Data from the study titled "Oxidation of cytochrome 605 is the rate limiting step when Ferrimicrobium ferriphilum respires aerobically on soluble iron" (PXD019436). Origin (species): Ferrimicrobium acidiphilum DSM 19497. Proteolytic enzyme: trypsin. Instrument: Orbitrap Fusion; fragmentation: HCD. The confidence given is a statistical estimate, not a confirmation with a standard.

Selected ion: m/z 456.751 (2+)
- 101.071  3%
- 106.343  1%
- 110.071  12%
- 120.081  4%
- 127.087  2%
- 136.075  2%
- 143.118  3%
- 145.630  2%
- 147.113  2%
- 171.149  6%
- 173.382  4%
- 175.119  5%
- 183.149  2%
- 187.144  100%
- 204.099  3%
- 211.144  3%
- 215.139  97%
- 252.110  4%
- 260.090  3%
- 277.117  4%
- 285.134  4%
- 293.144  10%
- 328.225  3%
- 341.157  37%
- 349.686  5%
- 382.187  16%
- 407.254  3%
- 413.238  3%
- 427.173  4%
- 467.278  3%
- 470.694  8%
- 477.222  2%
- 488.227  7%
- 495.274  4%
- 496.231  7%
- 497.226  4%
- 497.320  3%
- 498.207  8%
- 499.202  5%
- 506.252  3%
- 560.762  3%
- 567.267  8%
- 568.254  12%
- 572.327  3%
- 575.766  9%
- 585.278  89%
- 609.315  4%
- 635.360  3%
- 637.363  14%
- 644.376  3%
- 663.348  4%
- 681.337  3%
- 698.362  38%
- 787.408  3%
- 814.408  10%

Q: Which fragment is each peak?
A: y2 +NA 204.099, y3 +H 341.157, y4 +F 488.227, y5 +P 585.278, y5 2+ 293.144, y6 +I 698.362, y6 2+ 349.686, b2 +TL 215.139, b3 +I 328.225, y5-NH3 568.254, y6-NH3 681.337, a2 187.144, int(IP-CO) 183.149, int(IP) 211.144, int(HN) 252.110, int(FH) 285.134, int(PFH) 382.187, int(IPFH) 495.274, int(PFHN) 496.231, H immonium 110.071, F immonium 120.081

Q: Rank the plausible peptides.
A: TLIPFHNA (confidence 98%)

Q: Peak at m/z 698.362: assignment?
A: The ion y6 gives the peak at m/z 698.362; it corresponds to the last 6 residues (IPFHNA), charge 1+.

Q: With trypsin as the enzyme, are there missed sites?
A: No missed cleavages.

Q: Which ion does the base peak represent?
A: m/z 187.144, ion a2, the first 2 residues (TL), charge 1+, minus CO.

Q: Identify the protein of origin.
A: Foldase protein PrsA (prsA, A0A0D8FUV8), residues 264 to 271.